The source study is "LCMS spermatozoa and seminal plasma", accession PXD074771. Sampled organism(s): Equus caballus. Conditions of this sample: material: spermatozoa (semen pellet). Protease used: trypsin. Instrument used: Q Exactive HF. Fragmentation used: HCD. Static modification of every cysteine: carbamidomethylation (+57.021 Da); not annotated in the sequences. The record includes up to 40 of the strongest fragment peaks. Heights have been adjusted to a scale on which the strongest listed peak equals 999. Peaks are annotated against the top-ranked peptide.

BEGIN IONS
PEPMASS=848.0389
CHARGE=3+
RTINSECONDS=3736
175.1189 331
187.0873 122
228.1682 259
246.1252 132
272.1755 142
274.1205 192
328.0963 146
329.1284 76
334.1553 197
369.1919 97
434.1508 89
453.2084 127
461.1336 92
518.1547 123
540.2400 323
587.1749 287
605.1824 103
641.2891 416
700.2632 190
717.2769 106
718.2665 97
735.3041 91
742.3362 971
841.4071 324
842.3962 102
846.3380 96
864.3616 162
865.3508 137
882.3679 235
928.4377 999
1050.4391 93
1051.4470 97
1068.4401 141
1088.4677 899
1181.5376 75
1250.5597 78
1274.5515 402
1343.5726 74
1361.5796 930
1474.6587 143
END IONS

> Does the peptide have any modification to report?
No reportable modification.

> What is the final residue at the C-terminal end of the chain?
R, arginine.

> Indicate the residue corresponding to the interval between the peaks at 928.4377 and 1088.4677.
The residue matching the gap of 160.0300 is cysteine (C) with carbamidomethylation, residue mass 160.0306.

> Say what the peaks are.
175.1189 -> y1 +R; 453.2084 -> y3 +YD; 540.2400 -> y4 +S; 641.2891 -> y5 +T; 742.3362 -> y6 +T; 841.4071 -> y7 +V; 928.4377 -> y8 +S; 1088.4677 -> y9 +C; 1274.5515 -> y10 +W; 1361.5796 -> y11 +S; 1474.6587 -> y12 +I; 735.3041 -> b7; 882.3679 -> b8 +F; 1068.4401 -> b9 +W; 1181.5376 -> b10 +I; 1343.5726 -> y11-H2O; 864.3616 -> b8-H2O; 1050.4391 -> b9-H2O; 1250.5597 -> b11-H2O; 246.1252 -> SW-CO internal; 274.1205 -> SW internal; 334.1553 -> FW internal; 434.1508 -> SWC internal; 1051.4470 -> b9-H2O iso1

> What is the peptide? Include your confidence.
CTTDGSLFWISWCSVTTSYDR [99%]

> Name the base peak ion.
You are looking at y8 at m/z 928.4377, which corresponds to the last 8 residues (SVTTSYDR), charge 1+.

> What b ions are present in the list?
b7, b8, b9 and b10.